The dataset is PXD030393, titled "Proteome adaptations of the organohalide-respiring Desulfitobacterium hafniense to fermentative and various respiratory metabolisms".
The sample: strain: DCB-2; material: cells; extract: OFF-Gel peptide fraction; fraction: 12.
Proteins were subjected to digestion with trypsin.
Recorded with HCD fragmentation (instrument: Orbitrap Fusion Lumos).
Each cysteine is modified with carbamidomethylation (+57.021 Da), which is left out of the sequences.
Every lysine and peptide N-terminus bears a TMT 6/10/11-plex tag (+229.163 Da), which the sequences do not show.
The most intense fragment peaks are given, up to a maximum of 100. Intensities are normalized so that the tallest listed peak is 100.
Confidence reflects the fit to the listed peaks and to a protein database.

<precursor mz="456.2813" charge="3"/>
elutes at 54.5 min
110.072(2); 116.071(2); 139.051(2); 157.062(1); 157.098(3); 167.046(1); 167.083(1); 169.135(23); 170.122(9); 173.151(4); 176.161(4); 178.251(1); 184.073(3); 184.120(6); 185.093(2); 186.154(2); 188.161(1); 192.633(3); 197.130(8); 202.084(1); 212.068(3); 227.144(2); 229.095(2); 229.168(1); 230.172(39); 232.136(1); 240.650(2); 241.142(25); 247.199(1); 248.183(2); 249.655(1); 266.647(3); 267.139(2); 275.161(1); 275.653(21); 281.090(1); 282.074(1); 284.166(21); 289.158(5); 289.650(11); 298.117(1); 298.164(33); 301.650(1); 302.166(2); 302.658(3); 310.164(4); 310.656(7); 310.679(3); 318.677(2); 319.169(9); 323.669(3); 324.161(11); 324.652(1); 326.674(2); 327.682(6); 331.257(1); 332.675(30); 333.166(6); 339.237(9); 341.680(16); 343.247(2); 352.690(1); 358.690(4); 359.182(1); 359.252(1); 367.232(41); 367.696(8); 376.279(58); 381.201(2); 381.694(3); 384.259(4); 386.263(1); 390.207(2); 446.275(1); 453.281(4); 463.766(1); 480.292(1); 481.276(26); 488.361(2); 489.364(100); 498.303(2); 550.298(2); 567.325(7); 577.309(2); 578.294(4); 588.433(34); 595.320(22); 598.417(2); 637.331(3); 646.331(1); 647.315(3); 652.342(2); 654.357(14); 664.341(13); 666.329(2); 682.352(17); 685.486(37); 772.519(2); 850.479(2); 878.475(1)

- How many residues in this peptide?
  8 residues long.

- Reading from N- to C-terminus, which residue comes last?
  That is lysine (K).

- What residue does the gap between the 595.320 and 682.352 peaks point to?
  Here the gap is 87.032, a match for serine (S) with its residue mass of 87.032.

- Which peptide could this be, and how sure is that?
  HNNSPVLK (0.99)

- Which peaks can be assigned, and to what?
  110.072 immonium H; 157.098 internal-SP-CO; 167.083 internal-SP-H2O; 169.135 internal-PV-CO; 184.073 internal-NS-H2O; 184.120 b1^2+; 185.093 internal-SP; 197.130 internal-PV; 202.084 internal-NS; 229.095 internal-NN; 230.172 intact tag; 232.136 b2-H2O^2+; 241.142 b2^2+; 289.158 b3-H2O^2+; 289.650 b3-NH3^2+; 298.164 b3^2+; 332.675 b4-H2O^2+; 333.166 b4-NH3^2+; 339.237 a1; 341.680 b4^2+; 343.247 y4^2+; 359.252 y1-NH3; 367.232 b1; 376.279 y1; 381.201 b5-H2O^2+; 381.694 b5-NH3^2+; 390.207 b5^2+; 453.281 a2; 481.276 b2; 489.364 y2; 567.325 a3; 577.309 b3-H2O; 578.294 b3-NH3; 588.433 y3; 595.320 b3; 654.357 a4; 664.341 b4-H2O; 682.352 b4; 685.486 y4; 772.519 y5; 850.479 a6; 878.475 b6